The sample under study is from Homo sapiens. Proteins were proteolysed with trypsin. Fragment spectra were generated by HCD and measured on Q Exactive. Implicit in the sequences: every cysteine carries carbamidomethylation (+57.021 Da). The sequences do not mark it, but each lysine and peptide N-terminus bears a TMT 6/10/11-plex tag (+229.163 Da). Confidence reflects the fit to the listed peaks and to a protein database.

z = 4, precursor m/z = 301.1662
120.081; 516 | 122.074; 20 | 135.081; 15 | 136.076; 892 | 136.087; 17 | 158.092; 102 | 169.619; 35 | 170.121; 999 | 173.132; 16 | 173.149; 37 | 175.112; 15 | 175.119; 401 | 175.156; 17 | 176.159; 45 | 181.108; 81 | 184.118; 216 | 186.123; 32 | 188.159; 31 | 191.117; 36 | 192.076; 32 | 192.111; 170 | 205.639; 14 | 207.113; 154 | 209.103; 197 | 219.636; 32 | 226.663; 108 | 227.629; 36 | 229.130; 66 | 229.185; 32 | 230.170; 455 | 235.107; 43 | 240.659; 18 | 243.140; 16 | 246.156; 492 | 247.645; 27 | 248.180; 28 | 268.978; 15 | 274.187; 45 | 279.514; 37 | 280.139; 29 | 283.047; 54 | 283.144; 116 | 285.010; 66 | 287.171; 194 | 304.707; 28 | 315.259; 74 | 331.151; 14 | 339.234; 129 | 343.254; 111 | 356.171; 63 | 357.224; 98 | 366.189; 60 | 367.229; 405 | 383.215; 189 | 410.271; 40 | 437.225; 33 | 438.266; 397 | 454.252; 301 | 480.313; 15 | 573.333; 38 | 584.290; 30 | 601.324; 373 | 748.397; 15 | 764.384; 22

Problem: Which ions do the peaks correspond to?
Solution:
120.081,imm. F
136.076,imm. Y
158.092,y1-NH3
175.119,y1
181.108,int AH-CO
184.118,b1^2+
192.111,y3^2+
207.113,int AY-CO
209.103,int AH
219.636,b2^2+
227.629,y4^2+
229.130,y2-NH3
230.170,cleaved tag
235.107,int AY
246.156,y2
280.139,int AHA
339.234,a1
356.171,int FAH
366.189,y3-NH3
367.229,b1
383.215,y3
410.271,a2
437.225,y4-NH3
438.266,b2
454.252,y4
573.333,a3
584.290,y5-NH3
601.324,b3
748.397,b4
764.384,y6

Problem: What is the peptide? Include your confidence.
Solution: HAYFAHAR
Conf.: confident

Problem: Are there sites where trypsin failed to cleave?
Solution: Missed cleavages: none.

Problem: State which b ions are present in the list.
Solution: b1, b2, b3 and b4.

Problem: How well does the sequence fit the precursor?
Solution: The error is +0.1 ppm relative to the theoretical m/z of 301.1662.

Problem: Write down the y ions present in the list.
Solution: y1, y2, y3, y4 and y6.